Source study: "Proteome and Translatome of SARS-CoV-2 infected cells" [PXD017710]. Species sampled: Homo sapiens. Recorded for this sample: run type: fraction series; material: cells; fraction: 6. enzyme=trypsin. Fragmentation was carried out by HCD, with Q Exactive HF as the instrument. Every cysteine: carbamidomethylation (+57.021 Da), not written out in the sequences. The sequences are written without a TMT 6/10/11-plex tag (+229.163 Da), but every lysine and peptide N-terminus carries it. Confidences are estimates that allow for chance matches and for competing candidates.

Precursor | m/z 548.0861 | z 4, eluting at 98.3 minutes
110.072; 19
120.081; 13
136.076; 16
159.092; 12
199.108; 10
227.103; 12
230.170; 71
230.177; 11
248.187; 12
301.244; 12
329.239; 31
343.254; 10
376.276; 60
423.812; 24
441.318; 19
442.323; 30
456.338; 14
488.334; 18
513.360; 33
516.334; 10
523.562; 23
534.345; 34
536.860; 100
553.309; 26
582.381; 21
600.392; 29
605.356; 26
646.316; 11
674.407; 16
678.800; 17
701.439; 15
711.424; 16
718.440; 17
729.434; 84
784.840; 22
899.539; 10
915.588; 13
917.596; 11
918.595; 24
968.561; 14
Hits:
* VIASELGSMPELKK, probability 99%
Modifications: only the fixed ones | Chemical formula: C90[13C]12H176N19[15N]3O27S | Calculated monoisotopic mass: 2188.3110 Da | Error: +2.0 ppm | Explained intensity: 63% | Bonds covered: 11 of 13 | Measured neutral mass: 2188.315 Da
Ion assignments: 536.860 (y5++); 729.434 (b5+); 230.170 (intact tag); 376.276 (y1+); 513.360 (b3+); 329.239 (b1+); 442.323 (b2+); 600.392 (b4+); 423.812 (y3++); 582.381 (b4-H2O+); 488.334 (y4++); 674.407 (y8++); 711.424 (b5-H2O+); 701.439 (a5+); 968.561 (b8-H2O+); 301.244 (a1+); 227.103 (PE internal); 899.539 (b7+); 199.108 (PE-CO internal)